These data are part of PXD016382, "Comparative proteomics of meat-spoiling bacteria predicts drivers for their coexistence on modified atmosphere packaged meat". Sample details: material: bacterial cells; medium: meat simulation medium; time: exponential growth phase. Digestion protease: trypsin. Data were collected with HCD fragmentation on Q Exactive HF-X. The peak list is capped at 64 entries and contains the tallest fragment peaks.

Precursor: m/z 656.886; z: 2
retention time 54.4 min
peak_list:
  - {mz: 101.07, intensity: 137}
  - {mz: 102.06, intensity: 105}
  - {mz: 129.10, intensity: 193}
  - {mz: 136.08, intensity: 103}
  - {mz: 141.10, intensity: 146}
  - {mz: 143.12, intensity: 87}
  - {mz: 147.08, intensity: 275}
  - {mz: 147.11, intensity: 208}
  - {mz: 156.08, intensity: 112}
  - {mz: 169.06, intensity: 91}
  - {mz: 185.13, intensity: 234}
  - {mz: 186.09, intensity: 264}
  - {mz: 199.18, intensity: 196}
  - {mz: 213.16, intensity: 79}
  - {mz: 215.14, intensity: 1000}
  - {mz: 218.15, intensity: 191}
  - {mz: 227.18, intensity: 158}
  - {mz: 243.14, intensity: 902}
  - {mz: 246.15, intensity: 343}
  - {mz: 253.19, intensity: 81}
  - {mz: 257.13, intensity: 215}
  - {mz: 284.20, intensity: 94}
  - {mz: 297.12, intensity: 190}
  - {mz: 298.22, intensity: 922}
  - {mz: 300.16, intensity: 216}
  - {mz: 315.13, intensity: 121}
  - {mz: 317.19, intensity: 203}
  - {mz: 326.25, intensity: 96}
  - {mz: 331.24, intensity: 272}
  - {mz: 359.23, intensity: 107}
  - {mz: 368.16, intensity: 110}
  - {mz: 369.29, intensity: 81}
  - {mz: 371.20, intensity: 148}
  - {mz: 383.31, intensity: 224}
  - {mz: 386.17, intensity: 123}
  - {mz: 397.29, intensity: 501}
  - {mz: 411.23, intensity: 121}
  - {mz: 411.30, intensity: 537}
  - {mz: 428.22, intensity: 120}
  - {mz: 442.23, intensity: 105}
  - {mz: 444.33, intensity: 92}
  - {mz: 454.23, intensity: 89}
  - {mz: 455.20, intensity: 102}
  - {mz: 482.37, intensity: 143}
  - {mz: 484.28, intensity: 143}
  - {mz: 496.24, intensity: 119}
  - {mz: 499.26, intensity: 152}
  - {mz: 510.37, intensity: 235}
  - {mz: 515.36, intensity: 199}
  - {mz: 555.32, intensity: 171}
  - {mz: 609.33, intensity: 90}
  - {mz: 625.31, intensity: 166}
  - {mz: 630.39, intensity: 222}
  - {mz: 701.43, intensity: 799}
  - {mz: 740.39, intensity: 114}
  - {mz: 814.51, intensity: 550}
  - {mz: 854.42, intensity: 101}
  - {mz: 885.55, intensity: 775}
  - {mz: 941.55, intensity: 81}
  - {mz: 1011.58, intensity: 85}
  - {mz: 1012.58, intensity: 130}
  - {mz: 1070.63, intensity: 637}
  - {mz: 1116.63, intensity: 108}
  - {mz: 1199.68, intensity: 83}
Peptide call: LEGQAIADAILAK (prob. 99%)
Modifications: none | Matched intensity: 64% | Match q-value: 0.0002 | Protein match: Flotillin family protein (RAK27_01055, A0AAW9JY12) | Location: 361-373 | Organism: Carnobacterium maltaromaticum | Precursor neutral mass: 1311.757 Da
Peak labels:
  215.14 a2
  298.22 internal AIL
  243.14 b2
  701.43 y7
  885.55 y9
  1070.63 y11
  814.51 y8
  331.24 y3
  186.09 internal GQ
  185.13 internal AI
  630.39 y6
  300.16 b3
  257.13 internal GQA
  147.11 y1
  515.36 y5
  199.18 internal IL-CO
  129.10 y1-H2O
  218.15 y2
  297.12 internal EGQ-H2O
  227.18 internal IL
  499.26 b5
  371.20 internal AIAD
  101.07 Imm-Q
  386.17 internal EGQA
  315.13 internal EGQ
  428.22 b4
  102.06 Imm-E
  444.33 y4
  1199.68 y12